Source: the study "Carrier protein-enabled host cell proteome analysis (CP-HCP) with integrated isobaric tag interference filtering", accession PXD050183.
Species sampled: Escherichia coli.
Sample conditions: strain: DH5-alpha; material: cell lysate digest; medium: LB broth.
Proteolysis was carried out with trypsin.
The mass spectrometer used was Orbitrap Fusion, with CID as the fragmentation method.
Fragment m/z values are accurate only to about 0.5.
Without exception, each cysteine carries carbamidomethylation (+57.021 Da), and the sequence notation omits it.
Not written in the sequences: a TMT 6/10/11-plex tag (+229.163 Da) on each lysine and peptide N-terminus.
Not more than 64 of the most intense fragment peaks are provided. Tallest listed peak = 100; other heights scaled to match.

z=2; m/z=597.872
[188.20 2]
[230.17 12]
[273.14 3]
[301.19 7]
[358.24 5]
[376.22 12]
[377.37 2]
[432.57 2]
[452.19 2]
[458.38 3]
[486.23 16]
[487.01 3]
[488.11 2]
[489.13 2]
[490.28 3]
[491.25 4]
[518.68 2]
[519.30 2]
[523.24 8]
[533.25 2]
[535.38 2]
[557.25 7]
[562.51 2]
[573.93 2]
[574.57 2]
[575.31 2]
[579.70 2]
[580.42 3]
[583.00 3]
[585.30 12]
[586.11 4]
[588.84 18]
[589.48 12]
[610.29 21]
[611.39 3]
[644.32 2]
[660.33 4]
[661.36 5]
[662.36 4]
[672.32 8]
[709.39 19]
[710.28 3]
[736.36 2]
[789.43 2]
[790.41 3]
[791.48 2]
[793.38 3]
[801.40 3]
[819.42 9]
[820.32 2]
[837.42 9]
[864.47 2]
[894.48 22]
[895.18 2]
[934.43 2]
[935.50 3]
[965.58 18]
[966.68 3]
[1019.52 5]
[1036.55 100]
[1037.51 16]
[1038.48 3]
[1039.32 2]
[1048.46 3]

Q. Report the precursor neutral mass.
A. Evaluating 2 × (m/z − 1.00728) gives 1193.729 Da.

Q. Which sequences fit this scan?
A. {"AGQVSFK": "99%"}

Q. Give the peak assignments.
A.
273.14,a1
301.19,b1
376.22,y1
377.37,y1 isotope
458.38,a3
486.23,b3
523.24,y2
585.30,b4
586.11,b4 isotope
588.84,prec-H2O^2+
610.29,y3
611.39,y3 isotope
672.32,b5
709.39,y4
710.28,y4 isotope
801.40,b6-H2O
819.42,b6
820.32,b6 isotope
837.42,y5
894.48,y6

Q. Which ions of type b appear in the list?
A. b1, b3, b4, b5 and b6.

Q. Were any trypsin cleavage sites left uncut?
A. None.